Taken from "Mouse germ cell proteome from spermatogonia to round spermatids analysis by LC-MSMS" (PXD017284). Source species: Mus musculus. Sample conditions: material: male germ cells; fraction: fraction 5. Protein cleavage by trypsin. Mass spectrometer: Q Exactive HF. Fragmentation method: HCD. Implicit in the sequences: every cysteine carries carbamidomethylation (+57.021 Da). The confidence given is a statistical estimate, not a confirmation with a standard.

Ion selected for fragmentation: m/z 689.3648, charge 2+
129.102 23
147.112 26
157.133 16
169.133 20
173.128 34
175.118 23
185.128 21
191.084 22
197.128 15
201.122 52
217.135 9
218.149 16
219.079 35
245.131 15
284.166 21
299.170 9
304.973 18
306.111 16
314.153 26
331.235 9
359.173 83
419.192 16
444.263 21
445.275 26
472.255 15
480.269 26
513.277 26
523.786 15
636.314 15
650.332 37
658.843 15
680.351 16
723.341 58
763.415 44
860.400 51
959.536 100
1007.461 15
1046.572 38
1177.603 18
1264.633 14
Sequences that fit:
1. ISMSPVLHTQHK (99%)
PTMs: none; Molecular formula: C60H100N18O17S; Calculated mass: 1376.7235 Da; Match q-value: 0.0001; Source protein: Nuclear pore membrane glycoprotein 210 (Nup210, Q9QY81); Location: 1379-1390; Species: Mus musculus; Stretches of unproven order: P5-V6, T9-Q10
Fragment ions: 129.102 [y_1-H2O], 147.112 [y_1], 169.133 [internal PV-CO], 173.128 [a_2], 191.084 [internal SM-CO], 197.128 [internal PV], 201.122 [b_2], 219.079 [internal SM], 284.166 [y_2], 306.111 [internal SMS], 314.153 [b_3-H2O], 419.192 [b_4], 480.269 [y_8++], 513.277 [y_4], 523.786 [y_9++], 650.332 [y_5], 680.351 [precursor-H2O++], 763.415 [y_6], 959.536 [y_8], 1046.572 [y_9], 1177.603 [y_10], 1264.633 [y_11]